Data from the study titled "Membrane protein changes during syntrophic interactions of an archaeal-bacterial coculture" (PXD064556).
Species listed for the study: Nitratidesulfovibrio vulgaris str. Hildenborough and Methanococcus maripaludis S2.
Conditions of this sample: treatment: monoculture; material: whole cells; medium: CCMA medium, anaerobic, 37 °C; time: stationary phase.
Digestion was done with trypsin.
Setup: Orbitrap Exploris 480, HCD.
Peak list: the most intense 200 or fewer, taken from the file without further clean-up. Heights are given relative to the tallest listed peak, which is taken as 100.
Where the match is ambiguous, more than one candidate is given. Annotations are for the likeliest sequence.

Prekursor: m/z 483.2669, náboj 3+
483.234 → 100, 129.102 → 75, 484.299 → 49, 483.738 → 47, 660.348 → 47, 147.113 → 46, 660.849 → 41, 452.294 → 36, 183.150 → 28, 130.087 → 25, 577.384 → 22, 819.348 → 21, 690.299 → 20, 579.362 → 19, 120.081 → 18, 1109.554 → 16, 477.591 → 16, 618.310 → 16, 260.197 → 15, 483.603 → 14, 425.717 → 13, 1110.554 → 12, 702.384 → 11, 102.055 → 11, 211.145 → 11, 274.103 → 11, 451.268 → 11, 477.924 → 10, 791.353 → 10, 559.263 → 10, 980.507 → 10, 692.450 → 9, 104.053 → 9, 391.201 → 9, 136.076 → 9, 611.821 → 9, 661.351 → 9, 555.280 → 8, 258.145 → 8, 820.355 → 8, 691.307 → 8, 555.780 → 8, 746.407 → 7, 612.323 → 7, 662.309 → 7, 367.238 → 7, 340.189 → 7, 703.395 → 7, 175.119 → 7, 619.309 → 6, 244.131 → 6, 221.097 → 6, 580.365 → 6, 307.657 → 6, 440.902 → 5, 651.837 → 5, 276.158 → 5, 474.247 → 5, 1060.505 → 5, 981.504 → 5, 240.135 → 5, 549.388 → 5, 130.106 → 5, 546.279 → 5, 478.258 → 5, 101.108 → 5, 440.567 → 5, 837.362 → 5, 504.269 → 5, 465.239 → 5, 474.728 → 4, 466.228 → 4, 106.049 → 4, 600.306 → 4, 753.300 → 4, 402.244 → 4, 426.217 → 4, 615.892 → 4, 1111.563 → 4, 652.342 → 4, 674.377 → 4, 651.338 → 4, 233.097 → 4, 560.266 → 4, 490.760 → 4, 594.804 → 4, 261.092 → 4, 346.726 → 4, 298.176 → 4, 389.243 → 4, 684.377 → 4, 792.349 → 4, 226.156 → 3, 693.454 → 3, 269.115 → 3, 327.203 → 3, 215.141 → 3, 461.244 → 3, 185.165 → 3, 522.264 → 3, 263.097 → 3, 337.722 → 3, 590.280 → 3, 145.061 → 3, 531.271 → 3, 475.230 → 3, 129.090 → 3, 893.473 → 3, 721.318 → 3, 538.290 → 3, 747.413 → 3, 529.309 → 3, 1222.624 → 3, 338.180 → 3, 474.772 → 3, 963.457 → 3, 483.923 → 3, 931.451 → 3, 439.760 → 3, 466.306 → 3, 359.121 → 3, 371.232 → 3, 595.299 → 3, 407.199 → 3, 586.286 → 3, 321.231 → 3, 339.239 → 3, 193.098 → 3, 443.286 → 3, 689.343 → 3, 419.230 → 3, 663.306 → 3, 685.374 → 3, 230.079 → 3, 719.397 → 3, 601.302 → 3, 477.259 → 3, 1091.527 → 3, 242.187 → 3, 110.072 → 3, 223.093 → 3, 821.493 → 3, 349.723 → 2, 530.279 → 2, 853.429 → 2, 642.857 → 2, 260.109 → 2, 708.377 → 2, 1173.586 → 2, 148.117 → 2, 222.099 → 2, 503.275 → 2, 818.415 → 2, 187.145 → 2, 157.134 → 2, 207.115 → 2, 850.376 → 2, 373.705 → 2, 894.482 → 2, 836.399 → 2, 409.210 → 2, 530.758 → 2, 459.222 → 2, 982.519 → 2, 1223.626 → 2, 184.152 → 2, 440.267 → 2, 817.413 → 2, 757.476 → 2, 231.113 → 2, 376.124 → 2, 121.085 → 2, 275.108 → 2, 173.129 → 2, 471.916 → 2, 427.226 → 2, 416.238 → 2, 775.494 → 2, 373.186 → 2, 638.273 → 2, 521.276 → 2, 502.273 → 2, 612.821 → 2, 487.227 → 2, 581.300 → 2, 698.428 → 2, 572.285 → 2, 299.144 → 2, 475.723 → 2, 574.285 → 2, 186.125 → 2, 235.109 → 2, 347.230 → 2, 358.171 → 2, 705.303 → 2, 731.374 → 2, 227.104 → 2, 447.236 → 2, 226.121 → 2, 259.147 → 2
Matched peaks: 147.113 y1+ | 260.197 y2+ | 389.243 y3+ | 504.269 y4+ | 618.310 y5+ | 746.407 y6+ | 373.705 y6++ | 893.473 y7+ | 447.236 y7++ | 980.507 y8+ | 490.760 y8++ | 1109.554 y9+ | 555.280 y9++ | 1222.624 y10+ | 611.821 y10++ | 660.348 y11++ | 440.567 y11+++ | 226.156 b2+ | 339.239 b3+ | 702.384 b6+ | 530.279 b9++ | 594.804 b10++ | 651.338 b11++ | 129.102 y1-H2O+ | 130.087 y1-NH3+ | 242.187 y2-H2O+ | 371.232 y3-H2O+ | 600.306 y5-H2O+ | 1091.527 y9-H2O+ | 546.279 y9-H2O++ | 651.837 y11-NH3++ | 321.231 b3-H2O+ | 538.290 b5-NH3+ | 684.377 b6-H2O+ | 521.276 b9-H2O++ | 586.286 b10-NH3++ | 101.108 a1+ | 477.259 parent-H2O+++ | 477.591 parent-NH3+++ | 340.189 int PIE | 358.171 int KND | 359.121 int NDE | 574.285 int PIESF | 102.055 immonium E | 120.081 immonium F | 121.085 immonium F M+1 | 130.106 y1-H2O+ M+1 | 148.117 y1+ M+1 | 440.902 y11+++ M+1 | 477.924 parent-NH3+++ M+1 | 478.258 parent-NH3+++ M+2 | 555.780 y9++ M+1 | 612.323 y10++ M+1 | 612.821 y10++ M+2 | 619.309 y5+ M+1 | 652.342 y11-NH3++ M+1 | 660.849 y11++ M+1 | 661.351 y11++ M+2 | 747.413 y6+ M+1 | 894.482 y7+ M+1 | 981.504 y8+ M+1 | 1110.554 y9+ M+1 | 1111.563 y9+ M+2 | 1223.626 y10+ M+1
Candidate: KPIESFKNDELK (confidence 99%)
Mods: none
Chemical formula: C65H106N16O21
Monoisotopic mass: 1446.7718 Da
Explained intensity: 41%
Bond coverage: 11 of 11
Organism: Methanococcus maripaludis
Further peaks fit a co-eluting peptide: DRTWMEK (2+, m/z 483.23): 276.158 y2+ | 373.186 b3+ | 407.199 y3+ | 559.263 b4+ | 819.348 b6+